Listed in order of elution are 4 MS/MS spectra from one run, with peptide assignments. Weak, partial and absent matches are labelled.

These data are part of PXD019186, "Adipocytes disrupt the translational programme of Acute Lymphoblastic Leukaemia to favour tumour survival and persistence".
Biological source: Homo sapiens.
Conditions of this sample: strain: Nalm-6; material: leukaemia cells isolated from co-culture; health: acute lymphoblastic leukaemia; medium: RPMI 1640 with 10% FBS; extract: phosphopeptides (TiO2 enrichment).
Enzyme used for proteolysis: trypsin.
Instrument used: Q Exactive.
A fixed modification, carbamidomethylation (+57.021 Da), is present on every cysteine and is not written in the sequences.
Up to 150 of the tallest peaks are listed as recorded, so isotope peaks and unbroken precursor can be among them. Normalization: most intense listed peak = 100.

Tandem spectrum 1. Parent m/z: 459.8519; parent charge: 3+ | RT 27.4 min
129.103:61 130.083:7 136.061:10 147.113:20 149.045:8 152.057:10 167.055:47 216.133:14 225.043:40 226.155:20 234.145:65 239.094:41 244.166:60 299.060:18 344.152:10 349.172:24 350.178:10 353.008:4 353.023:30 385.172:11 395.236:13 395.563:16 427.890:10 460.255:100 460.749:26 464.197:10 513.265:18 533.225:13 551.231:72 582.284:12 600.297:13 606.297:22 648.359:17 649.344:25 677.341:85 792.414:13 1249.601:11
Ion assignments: 147.113 y1 +K, 234.145 y2 +S, 349.172 y3 +D, 464.197 y4 +D, 551.231 y5 +S, 216.133 b2 +KS, 129.103 y1-H2O, 533.225 y5-H2O, 513.265 b5-H3PO4, 600.297 b6-H3PO4, 350.178 y3 isotope
What it could be:
#1 KSLS[+79.9663]DSESDDSK, probability 40%
#2 KS[+79.9663]LSDSESDDSK, probability 35%
#3 KSLSDS[+79.9663]ESDDSK, probability 25%

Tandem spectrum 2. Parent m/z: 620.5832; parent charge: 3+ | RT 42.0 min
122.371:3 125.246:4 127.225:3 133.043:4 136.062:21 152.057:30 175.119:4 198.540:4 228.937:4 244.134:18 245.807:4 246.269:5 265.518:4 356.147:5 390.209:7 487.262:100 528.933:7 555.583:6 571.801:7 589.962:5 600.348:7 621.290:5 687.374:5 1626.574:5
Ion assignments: 175.119 y1 +R, 390.209 y3 +SQ, 487.262 y4 +P, 244.134 y4++, 600.348 y5 +L, 687.374 y6 +S, 133.043 C(cam) immonium
What it could be:
#1 GGGSCSGSAGGGGS[+79.9663]GSLPSQR, probability 30%
#2 GGGSCSGS[+79.9663]AGGGGSGSLPSQR, probability 20%
#3 GGGS[+79.9663]CSGSAGGGGSGSLPSQR, probability 20%
#4 GGGSCS[+79.9663]GSAGGGGSGSLPSQR, probability 20%

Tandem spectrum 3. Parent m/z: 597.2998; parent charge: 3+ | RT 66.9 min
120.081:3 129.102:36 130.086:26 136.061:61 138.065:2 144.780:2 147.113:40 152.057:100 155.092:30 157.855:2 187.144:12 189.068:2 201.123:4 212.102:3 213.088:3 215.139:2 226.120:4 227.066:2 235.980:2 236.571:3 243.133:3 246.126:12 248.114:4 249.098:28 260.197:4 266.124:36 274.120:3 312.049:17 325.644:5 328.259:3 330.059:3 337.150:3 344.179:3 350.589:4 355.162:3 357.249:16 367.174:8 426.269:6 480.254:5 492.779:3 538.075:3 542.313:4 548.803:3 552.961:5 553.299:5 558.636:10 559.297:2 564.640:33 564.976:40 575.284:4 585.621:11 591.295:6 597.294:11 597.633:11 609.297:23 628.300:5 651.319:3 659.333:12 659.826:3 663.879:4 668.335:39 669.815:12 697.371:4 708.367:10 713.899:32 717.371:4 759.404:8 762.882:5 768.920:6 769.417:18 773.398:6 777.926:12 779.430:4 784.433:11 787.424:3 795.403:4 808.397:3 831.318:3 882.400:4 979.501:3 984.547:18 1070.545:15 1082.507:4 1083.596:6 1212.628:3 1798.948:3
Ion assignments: 147.113 y1 +K, 260.197 y2 +L, 357.249 y3 +P, 882.400 y7, 1082.507 y9 +SL, 591.295 y10++ +V, 762.882 y13++ +TLE, 266.124 b2 +HQ, 367.174 b3 +T, 480.254 b4 +L, 609.297 b5 +E, 708.367 b6 +V, 795.403 b7 +S, 129.102 y1-H2O, 130.086 y1-NH3, 426.269 y4-H3PO4, 784.433 y7-H3PO4, 984.547 y9-H3PO4, 492.779 y9-H3PO4++, 1083.596 y10-H3PO4, 542.313 y10-H3PO4++, 713.899 y13-H3PO4++, 777.926 y14-H3PO4++, 248.114 b2-H2O, 249.098 b2-NH3, 668.335 b12-H3PO4++, 773.398 b14-H3PO4++, 564.640 p-H3PO4+++, 597.294 p+++, 187.144 int TL-CO, 201.123 int SL, 215.139 int TL, 243.133 int LE, 344.179 int TLE, 564.976 p-H3PO4+++ isotope, 597.633 p+++ isotope
What it could be:
#1 HQTLEVSLSRDS[+79.9663]PLK, probability 95%
#2 HQTLEVSLS[+79.9663]RDSPLK, probability 5%

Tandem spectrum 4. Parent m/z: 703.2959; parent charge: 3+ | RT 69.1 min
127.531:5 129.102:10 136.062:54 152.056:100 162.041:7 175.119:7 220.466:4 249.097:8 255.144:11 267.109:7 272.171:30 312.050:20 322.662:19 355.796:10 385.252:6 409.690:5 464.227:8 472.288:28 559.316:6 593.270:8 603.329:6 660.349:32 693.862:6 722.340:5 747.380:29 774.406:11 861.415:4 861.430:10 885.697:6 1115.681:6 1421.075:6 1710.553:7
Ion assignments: 175.119 y1 +R, 272.171 y2 +P, 385.252 y3 +I, 472.288 y4 +S, 603.329 y5 +M, 660.349 y6 +G, 747.380 y7 +S, 861.430 y8 +N, 267.109 b2 +EH, 255.144 y2-NH3, 249.097 b2-H2O, 593.270 b6-H3PO4, 409.690 b8-H3PO4++
What it could be:
#1 EHSGLS[+79.9663]PQDDTNSGMSIPR, probability 80%
#2 EHS[+79.9663]GLSPQDDTNSGMSIPR, probability 15%